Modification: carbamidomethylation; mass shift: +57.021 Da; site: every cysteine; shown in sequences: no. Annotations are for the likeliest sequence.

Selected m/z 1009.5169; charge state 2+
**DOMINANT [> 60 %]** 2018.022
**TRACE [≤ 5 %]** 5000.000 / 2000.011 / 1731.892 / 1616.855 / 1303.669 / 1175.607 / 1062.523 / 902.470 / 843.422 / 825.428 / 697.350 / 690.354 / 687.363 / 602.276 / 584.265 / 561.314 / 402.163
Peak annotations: 561.314 (y_5), 690.354 (y_6 +E), 1062.523 (y_9 +DEK), 1175.607 (y_10 +I), 1303.669 (y_11 +Q), 1616.855 (y_14 +SLL), 1731.892 (y_15 +D), 402.163 (b_4), 602.276 (b_6 +SL), 843.422 (b_8 +LQ), 584.265 (b_6-H2O), 697.350 (b_7-H2O), 2018.022 (parent)
Peptide: SQADSLLQIDEKELAAMR [90%]
Modified residues: none; Elemental formula: C84H144N24O31S; Calculated mass: 2017.0150 Da; Intensity explained: 92%; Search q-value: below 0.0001; Precursor neutral mass: 2017.019 Da

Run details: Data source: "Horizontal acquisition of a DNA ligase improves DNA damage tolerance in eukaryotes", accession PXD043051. Biological source: Adineta vaga. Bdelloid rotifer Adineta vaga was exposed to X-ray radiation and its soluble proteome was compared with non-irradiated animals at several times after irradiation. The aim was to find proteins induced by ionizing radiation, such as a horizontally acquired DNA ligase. Sample conditions: material: whole animal soluble protein extract. Digestion protease: trypsin. These spectra were measured on timsTOF Pro.